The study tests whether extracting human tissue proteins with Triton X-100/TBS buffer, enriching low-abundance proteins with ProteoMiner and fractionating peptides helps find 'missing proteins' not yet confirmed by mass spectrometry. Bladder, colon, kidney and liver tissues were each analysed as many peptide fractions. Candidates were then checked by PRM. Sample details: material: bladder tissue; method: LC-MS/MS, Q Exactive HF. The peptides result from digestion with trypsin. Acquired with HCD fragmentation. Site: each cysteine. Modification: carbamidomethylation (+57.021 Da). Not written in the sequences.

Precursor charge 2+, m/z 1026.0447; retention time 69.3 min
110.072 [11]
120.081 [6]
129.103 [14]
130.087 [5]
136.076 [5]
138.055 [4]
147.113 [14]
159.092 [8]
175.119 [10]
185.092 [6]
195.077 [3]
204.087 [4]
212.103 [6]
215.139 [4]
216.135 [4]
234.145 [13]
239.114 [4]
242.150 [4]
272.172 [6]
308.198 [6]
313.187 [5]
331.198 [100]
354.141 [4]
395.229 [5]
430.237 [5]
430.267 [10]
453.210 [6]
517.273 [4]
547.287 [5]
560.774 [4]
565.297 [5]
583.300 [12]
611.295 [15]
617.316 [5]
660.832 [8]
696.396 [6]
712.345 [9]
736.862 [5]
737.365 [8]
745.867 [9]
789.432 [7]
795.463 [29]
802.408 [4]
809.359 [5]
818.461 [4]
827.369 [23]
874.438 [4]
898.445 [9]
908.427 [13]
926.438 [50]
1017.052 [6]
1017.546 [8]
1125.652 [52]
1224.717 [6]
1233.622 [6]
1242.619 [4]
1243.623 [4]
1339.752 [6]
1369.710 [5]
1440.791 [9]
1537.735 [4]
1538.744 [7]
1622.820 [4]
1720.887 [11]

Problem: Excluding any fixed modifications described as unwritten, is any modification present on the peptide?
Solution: No.

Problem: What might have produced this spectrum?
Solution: LSSWHTDVPPISSTLVPSK - high, 99%

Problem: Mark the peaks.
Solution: 110.072 is immonium H, 129.103 is y1-H2O, 130.087 is y1-NH3, 147.113 is y1, 159.092 is immonium W, 185.092 is int. PS, 215.139 is int. TL, 216.135 is y2-H2O, 234.145 is y2, 239.114 is int. HT, 308.198 is int. PPI, 313.187 is y3-H2O, 331.198 is y3, 354.141 is int. HTD, 395.229 is int. PPIS, 430.267 is y4, 453.210 is int. HTDV, 560.774 is b10 2+, 583.300 is a5, 611.295 is b5, 617.316 is b11 2+, 660.832 is b12 2+, 712.345 is b6, 745.867 is b14-H2O 2+, 789.432 is y15 2+, 802.408 is b15-H2O 2+, 809.359 is b7-H2O, 818.461 is y8, 827.369 is b7, 898.445 is a8, 908.427 is b8-H2O, 926.438 is b8, 1125.652 is y11, 1224.717 is y12, 1233.622 is b11, 1339.752 is y13, 1440.791 is y14, 1720.887 is b16

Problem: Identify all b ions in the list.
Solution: b5, b6, b7, b8, b10, b11, b12 and b16.

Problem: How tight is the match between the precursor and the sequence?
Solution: Referenced to the computed m/z of 1026.0440, the error is +0.7 ppm.